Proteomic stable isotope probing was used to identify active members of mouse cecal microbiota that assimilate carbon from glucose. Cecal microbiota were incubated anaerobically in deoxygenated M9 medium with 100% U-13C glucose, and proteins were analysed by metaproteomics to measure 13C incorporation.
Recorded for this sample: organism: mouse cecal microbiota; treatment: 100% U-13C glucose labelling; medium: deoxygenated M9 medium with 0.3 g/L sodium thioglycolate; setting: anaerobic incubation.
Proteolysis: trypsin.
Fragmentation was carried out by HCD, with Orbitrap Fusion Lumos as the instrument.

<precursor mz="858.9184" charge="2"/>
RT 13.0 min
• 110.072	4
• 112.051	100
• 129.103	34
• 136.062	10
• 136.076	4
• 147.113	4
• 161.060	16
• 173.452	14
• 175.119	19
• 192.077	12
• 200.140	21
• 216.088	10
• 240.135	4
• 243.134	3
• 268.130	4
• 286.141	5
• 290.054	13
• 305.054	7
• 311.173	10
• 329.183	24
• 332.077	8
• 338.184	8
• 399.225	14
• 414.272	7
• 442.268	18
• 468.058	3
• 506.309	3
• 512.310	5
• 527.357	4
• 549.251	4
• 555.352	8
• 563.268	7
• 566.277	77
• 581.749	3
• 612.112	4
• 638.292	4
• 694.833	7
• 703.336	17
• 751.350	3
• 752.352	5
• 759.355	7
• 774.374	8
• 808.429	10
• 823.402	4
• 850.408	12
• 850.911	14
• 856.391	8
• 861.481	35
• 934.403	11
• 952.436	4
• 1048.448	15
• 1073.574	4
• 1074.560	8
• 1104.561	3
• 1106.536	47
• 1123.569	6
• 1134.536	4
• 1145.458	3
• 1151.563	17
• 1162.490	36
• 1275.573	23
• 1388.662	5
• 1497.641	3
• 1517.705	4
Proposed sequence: AKEIINNC[+57.0215]AHPMYR
Posterior probability: 0.99
Close rivals: none close
Modifications: carbamidomethylation on C8; Elemental formula: C73H117N23O21S2; Explained intensity: 51%; Backbone bonds with an ion: 12 of 13
Matched peaks: 175.119 y1, 338.184 y2, 566.277 y4, 703.336 y5, 774.374 y6, 934.403 y7, 1048.448 y8, 1162.490 y9, 581.749 y9^2, 1275.573 y10, 638.292 y10^2, 1388.662 y11, 694.833 y11^2, 1517.705 y12, 759.355 y12^2, 823.402 y13^2, 200.140 b2, 329.183 b3, 442.268 b4, 555.352 b5, 1151.563 b10, 549.251 y4-NH3, 1145.458 y9-NH3, 311.173 b3-H2O, 1134.536 b10-NH3, 414.272 a4, 527.357 a5, 1123.569 a10, 850.408 p-NH3^2, 243.134 internal-EI, 110.072 H immonium, 136.076 Y immonium, 850.911 p-NH3^2 isotope